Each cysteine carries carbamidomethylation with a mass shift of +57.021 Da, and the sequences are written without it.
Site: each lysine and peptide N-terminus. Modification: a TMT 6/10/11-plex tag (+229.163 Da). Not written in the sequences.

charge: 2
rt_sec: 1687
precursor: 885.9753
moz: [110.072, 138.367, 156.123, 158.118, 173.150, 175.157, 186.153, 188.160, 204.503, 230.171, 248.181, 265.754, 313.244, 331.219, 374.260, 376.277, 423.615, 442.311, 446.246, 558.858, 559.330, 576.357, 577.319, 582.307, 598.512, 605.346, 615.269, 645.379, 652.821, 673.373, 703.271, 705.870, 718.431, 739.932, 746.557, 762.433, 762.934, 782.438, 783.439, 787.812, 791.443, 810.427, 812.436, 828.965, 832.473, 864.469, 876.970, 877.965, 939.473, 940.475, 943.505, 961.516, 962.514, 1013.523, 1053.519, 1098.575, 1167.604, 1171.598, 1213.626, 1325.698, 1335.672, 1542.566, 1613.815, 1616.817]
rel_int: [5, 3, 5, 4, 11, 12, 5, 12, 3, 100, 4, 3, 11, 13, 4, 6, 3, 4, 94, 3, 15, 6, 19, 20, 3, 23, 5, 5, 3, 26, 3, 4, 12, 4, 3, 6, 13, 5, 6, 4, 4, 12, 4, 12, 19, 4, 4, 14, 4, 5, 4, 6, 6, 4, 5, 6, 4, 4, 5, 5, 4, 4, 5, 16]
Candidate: TDLNHENLKGGD (0.99)
Modified residues: only the fixed ones | Elemental formula: C69[13C]8H125N19[15N]2O26 | Calculated monoisotopic mass: 1769.9314 Da | Mass error: +2.6 ppm | Bonds covered: 9 of 11 | From protein: Creatine kinase M-type (Ckm, P07310) | Taxon: Mus musculus | Measured neutral mass: 1769.936 Da | Order not shown by the fragments: G10-D12
Annotation: {"110.072": "immonium H", "230.171": "whole tag", "331.219": "b1+", "446.246": "b2+", "559.330": "b3+", "605.346": "y4+", "645.379": "a4+", "673.373": "b4+", "718.431": "y5+", "762.433": "b9++", "782.438": "b10-NH3++", "810.427": "b5+", "832.473": "y6+", "876.970": "parent-H2O++", "939.473": "b6+", "940.475": "b6+ iso1", "943.505": "y7-H2O+", "961.516": "y7+", "962.514": "y7+ iso1", "1053.519": "b7+", "1098.575": "y8+", "1325.698": "y10+"}

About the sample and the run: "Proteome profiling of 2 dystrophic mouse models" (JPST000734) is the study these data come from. The specimen is from Mus musculus. Conditions of this sample: strain: C57BL/6 background; material: tibialis anterior muscle; health: mixed: healthy and Duchenne muscular dystrophy models; time: 16 weeks of age; multiplexed genotypes: wild type, mdx, mdx52 (3 mice each); fraction: IEF fraction 57. enzyme=trypsin. Spectra from Q Exactive, fragmentation method HCD.